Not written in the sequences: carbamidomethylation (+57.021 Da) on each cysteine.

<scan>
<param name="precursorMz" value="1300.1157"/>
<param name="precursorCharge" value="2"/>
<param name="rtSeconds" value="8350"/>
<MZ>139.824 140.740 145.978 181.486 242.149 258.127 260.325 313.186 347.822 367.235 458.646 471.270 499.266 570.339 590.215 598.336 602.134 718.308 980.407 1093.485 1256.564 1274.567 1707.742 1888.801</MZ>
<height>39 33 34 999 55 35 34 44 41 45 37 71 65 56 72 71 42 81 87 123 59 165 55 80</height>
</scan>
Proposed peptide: AGLAWVLGDAEELPFDDDKFDIY
Match confidence: highly likely, 90%
Mods: none | Calculated mass: 2598.2166 Da | Precursor mass error: +0.1 ppm | Intensity explained: 27% | Bonds covered: 6 of 22 | Protein match: 2-methoxy-6-polyprenyl-1,4-benzoquinol methylase, mitochondrial (COQ5, Q5HYK3) | Precursor neutral mass: 2598.217 Da | Termini: one end was not made by the enzyme | Residues whose order the peaks leave open: A1-L3, G8-L13, P14-Y23
What each peak is: 1274.567 = y10 | 1888.801 = y16 | 242.149 = b3 | 313.186 = b4 | 499.266 = b5 | 598.336 = b6 | 1256.564 = y10-H2O | 471.270 = a5 | 570.339 = a6

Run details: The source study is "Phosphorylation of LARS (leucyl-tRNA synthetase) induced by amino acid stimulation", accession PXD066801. The sample derives from Homo sapiens. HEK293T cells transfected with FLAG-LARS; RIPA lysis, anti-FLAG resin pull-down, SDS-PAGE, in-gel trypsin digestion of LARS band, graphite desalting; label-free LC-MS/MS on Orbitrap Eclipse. Protein digestion was performed with trypsin. The mass spectrometer was Orbitrap Eclipse.